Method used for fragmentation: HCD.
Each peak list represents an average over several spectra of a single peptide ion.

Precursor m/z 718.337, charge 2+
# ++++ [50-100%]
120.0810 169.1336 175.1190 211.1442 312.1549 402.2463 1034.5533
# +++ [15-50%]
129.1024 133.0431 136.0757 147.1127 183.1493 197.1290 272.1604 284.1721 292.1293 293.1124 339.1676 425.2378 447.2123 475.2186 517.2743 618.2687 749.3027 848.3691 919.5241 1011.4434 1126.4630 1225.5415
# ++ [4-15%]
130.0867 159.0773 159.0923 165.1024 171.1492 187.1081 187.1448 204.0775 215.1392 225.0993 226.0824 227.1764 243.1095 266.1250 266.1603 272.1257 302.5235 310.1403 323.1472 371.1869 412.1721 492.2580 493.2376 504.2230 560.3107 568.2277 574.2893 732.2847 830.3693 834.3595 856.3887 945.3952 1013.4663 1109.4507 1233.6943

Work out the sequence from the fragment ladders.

The precursor ion (m/z 718.337, charge 2+) has a neutral mass of 1434.659 Da.

From a start of water plus a proton (19.018), the y ions read from the C-terminal end:
y2 310.1403: +291.1225 = a gap that may be Q + Y (this step gives no order)
y3 447.2123: +137.0720 = H
y4 504.2230: +57.0107 = G
y5 618.2687: +114.0457 = N
y6 749.3027: +131.0340 = M
y7 848.3691: +99.0664 = V
y8 1011.4434: +163.0743 = Y
y9 1126.4630: +115.0196 = D
y10 1225.5415: +99.0785 = V
MH+ - last y ion: 210.13 = a gap that may be L/I + P (this step gives no order)

Series: b; read from: N-terminus; start: a proton (1.007):
b2 211.1442: +210.1369 = a gap that may be L/I + P (this step gives no order)
b4 425.2378: +214.0936 = a gap that may be D + V (this step gives no order)

From these steps alone: <gap 210.1369>VDYVMNGH<gap 291.1225>.

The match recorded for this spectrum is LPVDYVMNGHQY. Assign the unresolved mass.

LP accounts for the 210.1369 gap (calc. 210.137).
QY accounts for the 291.1225 gap (calc. 291.122).
Total: 1434.660 Da calculated, 1434.659 Da from the precursor.

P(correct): 0.99
Peak annotations: 136.0757 imm Y | 183.1493 a2 | 211.1442 b2 | 292.1293 y2-H2O | 293.1124 y2-NH3 | 310.1403 y2 | 312.1549 internal-PVD | 323.1472 internal-GHQ | 425.2378 b4 | 447.2123 y3 | 475.2186 internal-PVDY | 504.2230 y4 | 574.2893 internal-PVDYV | 618.2687 y5 | 732.2847 y6-NH3 | 749.3027 y6 | 848.3691 y7 | 1011.4434 y8 | 1109.4507 y9-NH3 | 1126.4630 y9 | 1225.5415 y10